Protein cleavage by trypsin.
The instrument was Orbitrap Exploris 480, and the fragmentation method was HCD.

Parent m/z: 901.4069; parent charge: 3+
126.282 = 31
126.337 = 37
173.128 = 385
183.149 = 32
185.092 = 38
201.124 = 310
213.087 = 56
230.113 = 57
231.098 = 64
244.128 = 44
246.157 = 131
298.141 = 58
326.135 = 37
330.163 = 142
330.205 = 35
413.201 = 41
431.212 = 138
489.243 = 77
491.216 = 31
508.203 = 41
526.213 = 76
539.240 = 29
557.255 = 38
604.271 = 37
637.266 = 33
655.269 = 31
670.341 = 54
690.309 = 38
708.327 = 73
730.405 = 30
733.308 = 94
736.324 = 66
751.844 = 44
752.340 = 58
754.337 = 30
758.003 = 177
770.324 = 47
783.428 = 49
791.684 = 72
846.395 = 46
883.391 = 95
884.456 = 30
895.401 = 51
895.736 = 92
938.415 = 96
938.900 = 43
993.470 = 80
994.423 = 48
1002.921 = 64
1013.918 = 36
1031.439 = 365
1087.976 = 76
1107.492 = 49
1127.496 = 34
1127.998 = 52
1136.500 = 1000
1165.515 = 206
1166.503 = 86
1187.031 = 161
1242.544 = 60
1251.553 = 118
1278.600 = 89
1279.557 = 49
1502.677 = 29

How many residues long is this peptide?
It has 24 residues.

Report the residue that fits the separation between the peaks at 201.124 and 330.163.
Observed 129.039, residue mass 129.043, matched to glutamate (E).

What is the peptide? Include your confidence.
SLETPIGEEEDSHLGDFIEDQDAR [99%]

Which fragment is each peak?
246.157	y2
489.243	y4
604.271	y5
733.308	y6
846.395	y7
993.470	y8
1165.515	y10
1278.600	y11
708.327	y12++
1502.677	y13
751.844	y13++
938.415	y16++
1002.921	y17++
1031.439	y18++
1087.976	y19++
1136.500	y20++
1187.031	y21++
791.684	y21+++
1251.553	y22++
201.124	b2
330.163	b3
431.212	b4
1107.492	b20++
994.423	y17-NH3++
1127.496	y20-H2O++
1127.998	y20-NH3++
1242.544	y22-H2O++
413.201	b4-H2O
173.128	a2
895.401	p-H2O+++
895.736	p-NH3+++
213.087	internal-ET-H2O
231.098	internal-ET
752.340	y13++ M+1